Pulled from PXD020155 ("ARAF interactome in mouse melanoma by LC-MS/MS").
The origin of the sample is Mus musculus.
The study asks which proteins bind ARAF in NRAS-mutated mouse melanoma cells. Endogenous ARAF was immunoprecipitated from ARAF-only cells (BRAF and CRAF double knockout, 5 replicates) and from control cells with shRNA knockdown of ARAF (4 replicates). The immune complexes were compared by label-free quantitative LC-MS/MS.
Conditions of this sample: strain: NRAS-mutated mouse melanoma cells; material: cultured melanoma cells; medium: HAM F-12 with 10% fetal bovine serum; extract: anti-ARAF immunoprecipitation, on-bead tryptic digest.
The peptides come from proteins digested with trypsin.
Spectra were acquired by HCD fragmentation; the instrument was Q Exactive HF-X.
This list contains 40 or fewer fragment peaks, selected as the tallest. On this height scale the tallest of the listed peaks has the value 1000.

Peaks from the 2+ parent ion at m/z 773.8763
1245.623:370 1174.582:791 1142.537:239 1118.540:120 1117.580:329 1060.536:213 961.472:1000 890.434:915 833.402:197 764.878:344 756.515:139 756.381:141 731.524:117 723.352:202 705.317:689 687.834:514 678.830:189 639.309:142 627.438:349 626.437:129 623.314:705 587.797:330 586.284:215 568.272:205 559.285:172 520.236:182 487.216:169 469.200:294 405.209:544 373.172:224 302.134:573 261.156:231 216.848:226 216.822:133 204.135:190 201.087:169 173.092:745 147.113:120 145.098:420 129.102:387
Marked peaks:
- y1, 147.113
- y2, 204.135
- y3, 261.156
- y5, 405.209
- y6, 520.236
- y8, 705.317
- y10, 890.434
- y11, 961.472
- y12, 1060.536
- y13++, 559.285
- y14, 1174.582
- y14++, 587.797
- y15, 1245.623
- y15++, 623.314
- y16++, 687.834
- y17++, 723.352
- b2, 173.092
- b3, 302.134
- b4, 373.172
- b6, 487.216
- b7, 586.284
- b13, 1142.537
- y1-H2O, 129.102
- y16-H2O++, 678.830
- b6-H2O, 469.200
- b7-H2O, 568.272
- b8-H2O, 639.309
- a2, 145.098
- parent-H2O++, 764.878
- AE internal, 201.087
Interpretation: TAEAGGVAGKGQDGSGGK [near certain]
Modifications: none
Calculated monoisotopic mass: 1545.7383 Da
Error: -0.2 ppm
Cleavages seen: 14 of 17
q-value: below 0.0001
Species: Mus musculus
Neutral mass: 1545.738 Da
Order taken from the database: G9-K10, G11-Q12, G14-S15